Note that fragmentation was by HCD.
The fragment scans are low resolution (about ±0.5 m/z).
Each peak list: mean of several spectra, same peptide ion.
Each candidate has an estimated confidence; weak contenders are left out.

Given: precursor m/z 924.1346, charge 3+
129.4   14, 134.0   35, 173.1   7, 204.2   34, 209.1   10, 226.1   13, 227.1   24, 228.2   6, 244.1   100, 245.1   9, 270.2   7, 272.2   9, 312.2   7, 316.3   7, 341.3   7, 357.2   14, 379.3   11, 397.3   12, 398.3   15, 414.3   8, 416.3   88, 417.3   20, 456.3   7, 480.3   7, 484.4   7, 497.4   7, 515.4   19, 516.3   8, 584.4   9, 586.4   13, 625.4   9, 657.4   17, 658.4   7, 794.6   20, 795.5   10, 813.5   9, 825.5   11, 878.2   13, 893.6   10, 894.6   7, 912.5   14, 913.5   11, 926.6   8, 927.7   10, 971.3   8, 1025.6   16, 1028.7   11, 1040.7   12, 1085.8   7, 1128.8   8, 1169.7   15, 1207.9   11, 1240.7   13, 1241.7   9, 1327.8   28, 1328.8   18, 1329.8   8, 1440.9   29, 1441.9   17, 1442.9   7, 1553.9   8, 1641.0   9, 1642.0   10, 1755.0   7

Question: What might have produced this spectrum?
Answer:
1) DQLGTSLDSVNSILSAEFVHAAVPDGK (99%)

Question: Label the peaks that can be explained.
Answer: 244.1 is b2; 416.3 is y4; 204.2 is y2; 1440.9 is y14; 1327.8 is y13; 227.1 is b2-NH3; 417.3 is y4 M+1; 794.6 is y8; 515.4 is y5 or b5; 1328.8 is y13 M+1; 1441.9 is y14 M+1; 657.4 is y7; 1169.7 is y11; 357.2 is b3; 878.2 is y17++; 226.1 is b2-H2O; 1240.7 is y12; 586.4 is y6; 1040.7 is y10; 397.3 is b4-NH3; 1207.9 is y24++; 1028.7 is y20++; 795.5 is y8 M+1; 927.7 is y18++; 893.6 is y9; 1642.0 is y16 M+1; 1641.0 is y16; 813.5 is b8-NH3; 584.4 is b6-H2O; 1241.7 is y12 M+1; 414.3 is b4; 971.3 is y19++; 1553.9 is y15; 1755.0 is y17; 658.4 is y7 M+1; 894.6 is y9 M+1

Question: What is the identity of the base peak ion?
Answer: The peak at m/z 244.1 is the ion b2, which here means the first 2 residues (DQ), charge 1+.

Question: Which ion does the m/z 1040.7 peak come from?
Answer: The ion y10 accounts for m/z 1040.7: the last 10 residues (FVHAAVPDGK), charge 1+.

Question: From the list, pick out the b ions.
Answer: b2, b3 and b4.

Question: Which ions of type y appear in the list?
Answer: y2, y4, y6, y7, y8, y9, y10, y11, y12, y13, y14, y15, y16, y17, y18, y19, y20 and y24.